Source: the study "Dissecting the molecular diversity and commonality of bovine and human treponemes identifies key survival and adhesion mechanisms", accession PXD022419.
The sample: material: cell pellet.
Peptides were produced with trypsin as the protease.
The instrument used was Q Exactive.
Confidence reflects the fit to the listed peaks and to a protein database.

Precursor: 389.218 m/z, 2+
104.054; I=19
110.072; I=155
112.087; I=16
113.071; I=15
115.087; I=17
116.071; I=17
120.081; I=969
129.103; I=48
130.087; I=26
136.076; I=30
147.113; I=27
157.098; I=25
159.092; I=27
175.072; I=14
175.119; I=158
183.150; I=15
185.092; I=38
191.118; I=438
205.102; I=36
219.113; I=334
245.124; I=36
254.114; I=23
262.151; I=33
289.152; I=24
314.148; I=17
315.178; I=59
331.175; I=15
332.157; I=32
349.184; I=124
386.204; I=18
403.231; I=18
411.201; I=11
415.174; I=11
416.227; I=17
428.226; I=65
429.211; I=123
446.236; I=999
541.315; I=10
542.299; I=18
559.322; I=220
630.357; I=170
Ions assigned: y1 +R 175.119, y2 +S 262.151, y3 +S 349.184, y4 +P 446.236, y5 +L 559.322, y6 +A 630.357, b2 +FA 219.113, y2-NH3 245.124, y3-H2O 331.175, y3-NH3 332.157, y4-H2O 428.226, y4-NH3 429.211, y5-H2O 541.315, y5-NH3 542.299, a2 191.118, internal PS-CO 157.098, internal SS 175.072, internal PS 185.092, imm R-NH3 112.087, imm F 120.081
Peptide: FALPSSR
Confidence in the match: 99%
Mods: none | Formula: C35H56N10O10 | Calculated monoisotopic mass: 776.4181 Da | Intensity explained: 86% | Bonds covered: 6 of 6